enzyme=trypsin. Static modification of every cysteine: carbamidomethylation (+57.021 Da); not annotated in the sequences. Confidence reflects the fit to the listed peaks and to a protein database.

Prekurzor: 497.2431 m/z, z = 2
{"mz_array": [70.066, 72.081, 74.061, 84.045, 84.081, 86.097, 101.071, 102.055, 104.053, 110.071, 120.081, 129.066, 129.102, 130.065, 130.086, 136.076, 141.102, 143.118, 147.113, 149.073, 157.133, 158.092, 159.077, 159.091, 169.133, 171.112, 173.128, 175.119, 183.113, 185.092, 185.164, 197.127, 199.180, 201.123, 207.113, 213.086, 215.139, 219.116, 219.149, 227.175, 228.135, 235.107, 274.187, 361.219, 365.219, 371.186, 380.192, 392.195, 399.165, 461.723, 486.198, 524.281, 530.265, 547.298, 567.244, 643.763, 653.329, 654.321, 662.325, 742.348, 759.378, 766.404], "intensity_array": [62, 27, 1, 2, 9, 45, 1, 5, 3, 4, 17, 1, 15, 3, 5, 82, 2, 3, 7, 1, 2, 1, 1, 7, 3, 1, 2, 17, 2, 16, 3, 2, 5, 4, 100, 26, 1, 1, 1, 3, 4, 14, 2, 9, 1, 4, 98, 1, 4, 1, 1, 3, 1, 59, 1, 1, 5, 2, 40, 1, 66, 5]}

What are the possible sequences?
AYPDWSVR (prob. 0.99)

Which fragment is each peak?
70.066 imm P, 72.081 imm V, 136.076 imm Y, 158.092 y1-NH3, 159.091 imm W, 175.119 y1, 185.092 internal PD-CO, 207.113 a2, 213.086 internal PD, 235.107 b2, 274.187 y2, 361.219 y3, 371.186 y6-H2O 2+, 380.192 y6 2+, 399.165 internal PDW, 461.723 y7 2+, 486.198 internal PDWS, 547.298 y4, 662.325 y5, 742.348 y6-NH3, 759.378 y6
Likely co-fragmented peptide: AGVLETTFR, 2+, precursor 497.27. Ions: 129.066 b2, 228.135 b3, 524.281 y4, 653.329 y5, 766.404 y6